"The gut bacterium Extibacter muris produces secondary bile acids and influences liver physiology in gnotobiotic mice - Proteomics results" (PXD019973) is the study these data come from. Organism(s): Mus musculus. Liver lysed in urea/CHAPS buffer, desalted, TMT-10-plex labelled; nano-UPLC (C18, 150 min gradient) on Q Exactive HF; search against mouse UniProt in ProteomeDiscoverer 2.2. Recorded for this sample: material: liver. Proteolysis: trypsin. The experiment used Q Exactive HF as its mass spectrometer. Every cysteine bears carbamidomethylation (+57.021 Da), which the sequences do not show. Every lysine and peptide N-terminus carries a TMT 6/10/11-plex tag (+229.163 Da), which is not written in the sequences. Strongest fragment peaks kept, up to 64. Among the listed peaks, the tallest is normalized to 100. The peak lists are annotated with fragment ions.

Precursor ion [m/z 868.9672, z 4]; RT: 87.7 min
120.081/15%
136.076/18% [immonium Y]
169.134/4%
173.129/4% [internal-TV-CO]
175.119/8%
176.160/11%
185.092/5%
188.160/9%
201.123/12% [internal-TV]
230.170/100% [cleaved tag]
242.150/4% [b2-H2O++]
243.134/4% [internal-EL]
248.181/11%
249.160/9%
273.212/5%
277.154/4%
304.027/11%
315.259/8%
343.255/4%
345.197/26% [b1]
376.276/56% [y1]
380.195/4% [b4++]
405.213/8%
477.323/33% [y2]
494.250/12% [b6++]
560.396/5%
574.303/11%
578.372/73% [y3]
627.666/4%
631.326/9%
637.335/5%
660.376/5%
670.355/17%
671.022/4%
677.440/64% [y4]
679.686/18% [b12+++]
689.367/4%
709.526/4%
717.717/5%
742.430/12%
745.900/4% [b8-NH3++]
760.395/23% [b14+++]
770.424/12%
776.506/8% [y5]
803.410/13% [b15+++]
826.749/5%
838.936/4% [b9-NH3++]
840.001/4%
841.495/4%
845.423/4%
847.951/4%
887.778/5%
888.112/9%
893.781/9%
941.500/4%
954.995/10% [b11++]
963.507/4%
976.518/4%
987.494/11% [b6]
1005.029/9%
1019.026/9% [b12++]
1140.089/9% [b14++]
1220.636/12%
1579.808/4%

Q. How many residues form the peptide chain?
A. 23 residues in total.

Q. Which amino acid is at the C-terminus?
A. The residue is lysine (K).

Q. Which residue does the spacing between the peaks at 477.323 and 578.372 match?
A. The spacing of 101.049 matches threonine (T), whose residue mass is 101.048.

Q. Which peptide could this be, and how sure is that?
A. N[Deamidated]REELDKYWSQQIEESTTVVTTK
Assignment confidence: 99%

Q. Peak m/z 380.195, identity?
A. At m/z 380.195: b4++, corresponding to the first 4 residues (NREE), charge 2+.

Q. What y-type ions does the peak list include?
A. y1, y2, y3, y4 and y5.

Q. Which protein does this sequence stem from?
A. Keratin, type I cytoskeletal 18 (Krt18, P05784), residues 256 to 278.